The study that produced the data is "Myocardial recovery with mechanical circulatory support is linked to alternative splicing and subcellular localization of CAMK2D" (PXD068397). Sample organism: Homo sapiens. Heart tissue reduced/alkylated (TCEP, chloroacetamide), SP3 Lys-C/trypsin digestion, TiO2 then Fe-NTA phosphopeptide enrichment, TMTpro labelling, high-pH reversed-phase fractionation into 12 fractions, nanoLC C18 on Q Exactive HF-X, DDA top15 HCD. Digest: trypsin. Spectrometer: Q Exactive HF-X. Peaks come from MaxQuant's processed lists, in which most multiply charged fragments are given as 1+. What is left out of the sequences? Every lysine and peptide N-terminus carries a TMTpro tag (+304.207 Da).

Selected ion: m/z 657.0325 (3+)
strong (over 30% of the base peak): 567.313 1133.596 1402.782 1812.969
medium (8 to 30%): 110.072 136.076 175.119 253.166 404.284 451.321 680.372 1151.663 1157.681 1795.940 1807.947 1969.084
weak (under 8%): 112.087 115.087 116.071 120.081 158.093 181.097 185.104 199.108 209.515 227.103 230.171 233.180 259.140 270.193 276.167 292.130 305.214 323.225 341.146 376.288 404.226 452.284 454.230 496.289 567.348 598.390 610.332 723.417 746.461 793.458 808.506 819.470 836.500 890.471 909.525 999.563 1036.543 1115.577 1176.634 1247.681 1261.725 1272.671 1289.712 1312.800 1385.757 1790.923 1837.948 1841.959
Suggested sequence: FDIRPENIIYQTR
Confidence: 99%
Other candidates: n/a
Protein's organism: Homo sapiens | Order not shown by the fragments: I3-R4, E6-N7, I9-Y10
Identified fragments: 1133.596 = y9, 567.313 = b2, 175.119 = y1, 1969.084 = prec, 136.076 = immonium Y, 680.372 = y5, 836.500 = b4, 305.214 = cleaved tag, 1289.712 = b8, 270.193 = int IR, 120.081 = immonium F, 158.093 = y1-NH3, 112.087 = immonium R-NH3, 341.146 = int PEN, 1261.725 = a8, 1176.634 = b7, 452.284 = b1, 259.140 = y2-NH3, 793.458 = y6, 819.470 = b4-NH3, 292.130 = int YQ, 454.230 = int PENI, 1036.543 = y8, 1115.577 = y9-H2O, 227.103 = int PE, 199.108 = int PE-CO, 276.167 = y2, 496.289 = int IRPE, 808.506 = a4, 890.471 = y7-NH3, 404.226 = y3